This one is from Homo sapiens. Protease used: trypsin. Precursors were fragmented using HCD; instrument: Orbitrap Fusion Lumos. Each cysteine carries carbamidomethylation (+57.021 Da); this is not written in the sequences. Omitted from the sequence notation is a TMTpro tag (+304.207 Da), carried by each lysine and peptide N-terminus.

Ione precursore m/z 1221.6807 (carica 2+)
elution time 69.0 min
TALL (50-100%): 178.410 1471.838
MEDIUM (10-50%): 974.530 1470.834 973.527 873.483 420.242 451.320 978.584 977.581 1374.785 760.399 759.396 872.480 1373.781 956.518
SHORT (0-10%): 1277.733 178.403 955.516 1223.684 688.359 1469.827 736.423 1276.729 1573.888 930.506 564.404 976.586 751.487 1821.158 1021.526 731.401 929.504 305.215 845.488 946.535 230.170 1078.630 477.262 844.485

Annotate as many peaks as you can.
305.215 -> intact tag | 420.242 -> b1+ | 451.320 -> y1+ | 477.262 -> b2+ | 564.404 -> y2+ | 688.359 -> b4+ | 731.401 -> a5+ | 759.396 -> b5+ | 844.485 -> a6+ | 872.480 -> b6+ | 955.516 -> b7-H2O+ | 973.527 -> b7+ | 976.586 -> y5+ | 1469.827 -> y10+

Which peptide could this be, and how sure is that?
DGPNALTPPPTTPEWIK
P(correct): 0.99